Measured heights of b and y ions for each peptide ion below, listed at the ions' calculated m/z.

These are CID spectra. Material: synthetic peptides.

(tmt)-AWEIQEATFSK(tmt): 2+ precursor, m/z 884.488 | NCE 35
(301.207, 20%) b1
(376.276, 21%) y1
(463.308, 36%) y2
(487.287, 25%) b2
(610.376, 35%) y3
(616.329, 100%) b3
(641.348, 1%) y9++
(711.424, 46%) y4
(729.413, 55%) b4
(782.461, 72%) y5
(857.472, 41%) b5
(911.504, 42%) y6
(986.514, 60%) b6
(1039.562, 63%) y7
(1057.552, 42%) b7
(1152.646, 60%) y8
(1158.599, 25%) b8
(1281.689, 32%) y9
(1305.668, 7%) b9
(1392.700, 7%) b10
(1467.768, 27%) y10

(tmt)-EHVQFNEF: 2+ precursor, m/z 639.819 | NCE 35
(362.203, 5%) b4++
(409.172, 2%) y3
(435.737, 4%) b5++
(492.759, 15%) b6++
(496.272, 5%) b2
(556.240, 6%) y4
(557.280, 100%) b7++
(595.340, 13%) b3
(684.299, 4%) y5
(723.399, 17%) b4
(870.467, 11%) b5
(984.510, 3%) b6

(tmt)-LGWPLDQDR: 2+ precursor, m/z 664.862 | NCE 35
(290.146, 1%) y2
(343.254, 14%) b1
(372.188, 1%) y6++
(400.276, 25%) b2
(418.204, 67%) y3
(533.231, 4%) y4
(586.355, 59%) b3
(646.315, 6%) y5
(683.408, 5%) b4
(743.368, 48%) y6
(796.492, 16%) b5
(911.519, 100%) b6
(929.448, 8%) y7
(986.469, 32%) y8
(1039.577, 5%) b7
(1154.604, 34%) b8

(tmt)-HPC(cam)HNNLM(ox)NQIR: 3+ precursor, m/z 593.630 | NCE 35
(175.119, 6%) y1
(339.174, 11%) y5++
(367.229, 100%) b1
(381.189, 17%) b4++
(416.262, 6%) y3
(438.211, 61%) b5++
(495.232, 67%) b6++
(509.759, 11%) y8++
(530.305, 28%) y4
(551.774, 61%) b7++
(578.288, 44%) y9++
(624.313, 33%) b3
(625.292, 22%) b8++
(677.340, 28%) y5
(682.313, 11%) b9++
(706.830, 67%) y11++
(746.343, 17%) b10++
(761.371, 17%) b4
(790.424, 22%) y6
(802.885, 22%) b11++
(904.467, 22%) y7
(1018.510, 22%) y8

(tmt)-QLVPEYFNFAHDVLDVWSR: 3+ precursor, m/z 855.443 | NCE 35
(262.151, 4%) y2
(331.666, 1%) y5++
(358.229, 11%) b1
(437.743, 1%) y7++
(448.230, 17%) y3
(471.313, 23%) b2
(495.256, 2%) y8++
(547.299, 94%) y4
(563.786, 37%) y9++
(570.381, 100%) b3
(599.304, 11%) y10++
(662.326, 24%) y5
(667.434, 7%) b4
(672.838, 8%) y11++
(729.860, 11%) y12++
(775.410, 46%) y6
(788.411, 35%) b11++
(796.477, 44%) b5
(803.394, 15%) y13++
(845.925, 18%) b12++
(874.478, 39%) y7
(884.926, 22%) y14++
(895.459, 41%) b13++
(949.447, 3%) y15++
(952.001, 23%) b14++
(959.540, 36%) b6
(989.505, 80%) y8
(997.973, 11%) y16++
(1009.515, 74%) b15++
(1047.508, 8%) y17++
(1059.049, 31%) b16++
(1104.050, 13%) y18++
(1106.608, 16%) b7
(1126.564, 72%) y9
(1152.089, 4%) b17++
(1195.605, 12%) b18++
(1197.601, 36%) y10
(1220.651, 21%) b8
(1344.670, 10%) y11
(1367.720, 19%) b9
(1438.757, 30%) b10
(1458.712, 6%) y12
(1605.781, 2%) y13
(1994.940, 3%) y16

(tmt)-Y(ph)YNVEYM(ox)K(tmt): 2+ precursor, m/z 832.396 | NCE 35
(376.276, 46%) y1
(473.200, 41%) b1
(523.311, 22%) y2
(636.263, 19%) b2
(686.374, 65%) y3
(750.306, 50%) b3
(815.417, 50%) y4
(849.375, 56%) b4
(914.485, 20%) y5
(978.417, 100%) b5
(1028.528, 15%) y6
(1141.480, 45%) b6
(1191.592, 32%) y7
(1288.516, 21%) b7

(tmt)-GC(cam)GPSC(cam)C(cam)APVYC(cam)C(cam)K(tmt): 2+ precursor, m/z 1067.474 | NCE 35
(376.276, 9%) y1
(447.222, 12%) b2
(504.244, 13%) b3
(536.306, 18%) y2
(601.297, 2%) b4
(688.329, 10%) b5
(696.337, 47%) y3
(815.856, 2%) y11++
(844.367, 1%) y12++
(848.359, 17%) b6
(859.400, 81%) y4
(924.382, 3%) y13++
(958.469, 8%) y5
(1008.390, 55%) b7
(1055.521, 100%) y6
(1079.427, 51%) b8
(1126.559, 39%) y7
(1176.480, 7%) b9
(1275.548, 51%) b10
(1286.589, 25%) y8
(1438.611, 34%) b11
(1446.620, 17%) y9
(1533.652, 5%) y10
(1598.642, 13%) b12
(1630.705, 16%) y11
(1687.726, 21%) y12
(1758.673, 8%) b13
(1847.757, 5%) y13

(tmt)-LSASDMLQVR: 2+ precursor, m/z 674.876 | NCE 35
(274.187, 1%) y2
(343.254, 19%) b1
(402.246, 4%) y3
(430.286, 10%) b2
(501.323, 7%) b3
(503.753, 7%) y9++
(515.330, 4%) y4
(588.355, 4%) b4
(646.370, 100%) y5
(703.382, 80%) b5
(761.397, 3%) y6
(834.423, 20%) b6
(848.429, 7%) y7
(919.467, 8%) y8
(947.507, 10%) b7
(1006.499, 38%) y9
(1075.566, 12%) b8
(1174.634, 13%) b9